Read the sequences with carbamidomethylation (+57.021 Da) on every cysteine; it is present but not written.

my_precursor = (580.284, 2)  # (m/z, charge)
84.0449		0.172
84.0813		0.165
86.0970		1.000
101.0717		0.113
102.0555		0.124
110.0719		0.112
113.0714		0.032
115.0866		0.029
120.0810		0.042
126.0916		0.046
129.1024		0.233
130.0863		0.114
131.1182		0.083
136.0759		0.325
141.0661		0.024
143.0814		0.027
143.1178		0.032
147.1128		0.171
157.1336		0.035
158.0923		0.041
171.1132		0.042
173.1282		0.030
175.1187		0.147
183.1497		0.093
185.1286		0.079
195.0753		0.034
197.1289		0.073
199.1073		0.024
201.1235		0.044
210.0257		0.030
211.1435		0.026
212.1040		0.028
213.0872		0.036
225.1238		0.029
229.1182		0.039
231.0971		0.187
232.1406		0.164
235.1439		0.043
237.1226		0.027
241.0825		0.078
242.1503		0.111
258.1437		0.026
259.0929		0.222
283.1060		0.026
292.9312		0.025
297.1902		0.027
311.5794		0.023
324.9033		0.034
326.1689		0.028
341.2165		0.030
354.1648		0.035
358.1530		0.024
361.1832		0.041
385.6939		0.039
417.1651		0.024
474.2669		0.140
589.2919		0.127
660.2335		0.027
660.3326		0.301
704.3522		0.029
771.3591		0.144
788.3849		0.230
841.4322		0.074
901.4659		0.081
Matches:
  EEIQADLEGR (99%)
Elemental formula: C47H78N14O20 | Calculated monoisotopic mass: 1158.5517 Da | Intensity explained: 59% | Bond coverage: 8 of 9 | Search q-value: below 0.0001 | Observed mass: 1158.553 Da | Residues whose order the peaks leave open: none
Peak annotations: 175.1187 y1 +R; 232.1406 y2 +G; 361.1832 y3 +E; 474.2669 y4 +L; 589.2919 y5 +D; 660.3326 y6 +A; 788.3849 y7 +Q; 901.4659 y8 +I; 259.0929 b2 +EE; 158.0923 y1-NH3; 771.3591 y7-NH3; 385.6939 y7-H2O^2+; 241.0825 b2-H2O; 354.1648 b3-H2O; 102.0555 a1; 231.0971 a2; 201.1235 int DL-CO; 229.1182 int DL; 242.1503 int IQ; 84.0449 imm. E-H2O; 86.0970 imm. L/I; 101.0717 imm. Q

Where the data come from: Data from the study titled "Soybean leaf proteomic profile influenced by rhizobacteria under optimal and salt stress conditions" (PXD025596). Taxonomy: Glycine max. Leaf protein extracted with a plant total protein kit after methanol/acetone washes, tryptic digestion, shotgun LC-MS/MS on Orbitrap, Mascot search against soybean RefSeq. Sample conditions: material: leaf; setting: growth chamber, vermiculite; time: 28 days after planting. Digest: trypsin. Instrument used: Q Exactive HF.